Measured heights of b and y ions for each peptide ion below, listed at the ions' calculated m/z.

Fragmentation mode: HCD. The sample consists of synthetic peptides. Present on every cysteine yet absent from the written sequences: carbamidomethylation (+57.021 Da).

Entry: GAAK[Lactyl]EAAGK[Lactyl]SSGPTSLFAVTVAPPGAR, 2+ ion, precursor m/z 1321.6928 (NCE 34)
175.119 ... 215 "y1"
400.219 ... 46 "b4"
400.230 ... 46 "y4"
497.283 ... 1000 "y5"
529.262 ... 96 "b5"
568.320 ... 429 "y6"
600.299 ... 52 "b6"
667.389 ... 64 "y7"
671.336 ... 86 "b7"
768.436 ... 290 "y8"
867.505 ... 120 "y9"
928.473 ... 64 "b9"
938.542 ... 131 "y10"
1085.610 ... 162 "y11"
1198.694 ... 88 "y12"
1285.726 ... 77 "y13"
1483.827 ... 183 "y15"
1540.848 ... 138 "y16"
1627.880 ... 165 "y17"
1714.912 ... 257 "y18"
1972.050 ... 121 "y20"

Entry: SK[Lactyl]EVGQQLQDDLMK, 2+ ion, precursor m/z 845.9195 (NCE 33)
147.113 ... 427 "y1"
278.153 ... 126 "y2"
288.155 ... 914 "b2"
391.237 ... 82 "y3"
417.198 ... 1000 "b3"
506.264 ... 105 "y4"
516.266 ... 84 "b4"
621.291 ... 194 "y5"
749.350 ... 197 "y6"
829.405 ... 76 "b7"
862.434 ... 196 "y7"
990.492 ... 79 "y8"
1175.573 ... 547 "y10"
1274.641 ... 379 "y11"
1403.683 ... 173 "y12"

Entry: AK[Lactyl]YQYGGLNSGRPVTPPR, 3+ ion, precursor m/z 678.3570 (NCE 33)
175.119 ... 30 "y1"
272.160 ... 402 "b2"
333.700 ... 4 "y6++"
369.224 ... 67 "y3"
392.187 ... 13 "b6++"
435.224 ... 77 "b3"
440.262 ... 8 "y8++"
470.272 ... 16 "y4"
483.778 ... 22 "y9++"
540.799 ... 34 "y10++"
563.282 ... 14 "b4"
597.341 ... 14 "y11++"
625.852 ... 68 "y12++"
654.363 ... 375 "y13++"
666.393 ... 79 "y6"
735.894 ... 526 "y14++"
782.399 ... 15 "b14++"
799.924 ... 445 "y15++"
881.450 ... 1000 "b16++"
881.455 ... 1000 "y16++"

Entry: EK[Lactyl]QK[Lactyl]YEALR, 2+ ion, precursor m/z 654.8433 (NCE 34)
175.119 ... 1000 "y1"
288.203 ... 429 "y2"
330.166 ... 76 "b2"
359.240 ... 165 "y3"
488.283 ... 189 "y4"
590.322 ... 94 "y8++"
651.346 ... 303 "y5"
851.462 ... 346 "y6"
979.521 ... 429 "y7"